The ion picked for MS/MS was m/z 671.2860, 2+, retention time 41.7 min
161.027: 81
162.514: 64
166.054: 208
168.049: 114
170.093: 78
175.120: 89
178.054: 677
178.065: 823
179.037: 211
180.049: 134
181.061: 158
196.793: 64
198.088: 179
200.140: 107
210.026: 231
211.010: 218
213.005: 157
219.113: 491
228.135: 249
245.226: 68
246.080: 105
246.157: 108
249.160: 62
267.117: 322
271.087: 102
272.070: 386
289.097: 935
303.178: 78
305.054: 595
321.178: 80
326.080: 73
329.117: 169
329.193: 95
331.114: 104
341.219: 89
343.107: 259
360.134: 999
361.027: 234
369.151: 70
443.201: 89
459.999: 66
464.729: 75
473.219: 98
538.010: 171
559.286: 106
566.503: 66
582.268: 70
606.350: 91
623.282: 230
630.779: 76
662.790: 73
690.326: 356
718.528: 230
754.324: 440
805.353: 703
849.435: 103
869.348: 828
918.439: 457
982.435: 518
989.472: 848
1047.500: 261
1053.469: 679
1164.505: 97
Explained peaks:
175.120,y1 +R
246.157,y2 +A
623.282,y5 +TEM(+15.99)
754.324,y6 +M
869.348,y7 +D
982.435,y8 +L
1053.469,y9 +A
289.097,b2 +C(+57.02)Q
360.134,b3 +A
473.219,b4 +L
329.193,y3-CH4SO
559.286,y5-CH4SO
690.326,y6-CH4SO
369.151,y6-NH3++
805.353,y7-CH4SO
918.439,y8-CH4SO
989.472,y9-CH4SO
1164.505,y10-NH3
582.268,y10-H2O++
271.087,b2-H2O
272.070,b2-NH3
343.107,b3-NH3
Best match: C(+57.02)QALDMTEM(+15.99)AR (0.95)
Formula: C51H88N16O20S3
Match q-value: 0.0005
Species: Mus musculus
Neutral mass: 1340.557 Da

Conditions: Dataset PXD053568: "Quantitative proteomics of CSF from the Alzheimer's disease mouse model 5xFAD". Organism: Mus musculus. The enzyme used for digestion was trypsin. Spectra from Q Exactive HF, fragmentation method HCD.